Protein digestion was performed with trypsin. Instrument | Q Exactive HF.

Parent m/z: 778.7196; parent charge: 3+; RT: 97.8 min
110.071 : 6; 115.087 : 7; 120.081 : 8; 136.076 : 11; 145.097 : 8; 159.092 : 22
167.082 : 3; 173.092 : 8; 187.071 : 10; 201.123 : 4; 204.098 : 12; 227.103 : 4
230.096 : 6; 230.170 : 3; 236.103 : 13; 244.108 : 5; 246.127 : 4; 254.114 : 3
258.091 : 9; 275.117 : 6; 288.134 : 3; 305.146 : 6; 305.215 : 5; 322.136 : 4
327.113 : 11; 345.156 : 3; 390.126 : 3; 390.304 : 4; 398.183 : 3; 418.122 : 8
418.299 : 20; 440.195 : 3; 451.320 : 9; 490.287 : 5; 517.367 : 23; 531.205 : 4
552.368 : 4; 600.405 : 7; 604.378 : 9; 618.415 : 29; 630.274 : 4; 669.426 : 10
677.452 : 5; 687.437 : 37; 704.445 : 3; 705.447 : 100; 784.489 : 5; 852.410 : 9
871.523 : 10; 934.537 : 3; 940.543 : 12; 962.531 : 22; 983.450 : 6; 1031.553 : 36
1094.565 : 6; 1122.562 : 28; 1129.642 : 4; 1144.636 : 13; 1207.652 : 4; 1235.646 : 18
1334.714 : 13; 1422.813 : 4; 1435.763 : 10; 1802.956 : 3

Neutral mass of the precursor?
2333.137 Da = 3 × (m/z − 1.00728).

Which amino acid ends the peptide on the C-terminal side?
Asparagine (N)

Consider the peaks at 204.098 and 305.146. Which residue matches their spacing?
The residue mass of threonine (T) is 101.048, which matches the gap of 101.048.

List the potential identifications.
[TMTpro]-LVTSPC[Carbamidomethyl]C[Carbamidomethyl]IVTSTYGWTAN, 99%

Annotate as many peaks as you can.
136.08 Y immonium
145.10 internal-TA-CO
159.09 W immonium
173.09 internal-TA
187.07 y2-NH3
201.12 internal-VT
204.10 y2
230.10 internal-PC[Carbamidomethyl]-CO
244.11 internal-GW
258.09 internal-PC[Carbamidomethyl]
288.13 internal-WT
305.15 y3
305.22 intact tag
345.16 internal-GWT
390.30 a1
418.12 internal-PC[Carbamidomethyl]C[Carbamidomethyl]
418.30 b1
517.37 b2
531.21 internal-PC[Carbamidomethyl]C[Carbamidomethyl]I
600.41 b3-H2O
618.42 b3
630.27 internal-PC[Carbamidomethyl]C[Carbamidomethyl]IV
677.45 a4
687.44 b4-H2O
705.45 b4
784.49 b5-H2O
934.54 a6
962.53 b6
1094.57 a7
1122.56 b7
1207.65 a8
1235.65 b8
1334.71 b9
1435.76 b10

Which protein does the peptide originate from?
Heat shock protein HSP 90-alpha (Hsp90aa1, P82995), residues 593 to 610; the same sequence is also encoded elsewhere (other genes: 1).

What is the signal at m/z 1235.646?
What appears at m/z 1235.646 is b8, namely the first 8 residues (LVTSPCCI), charge 1+.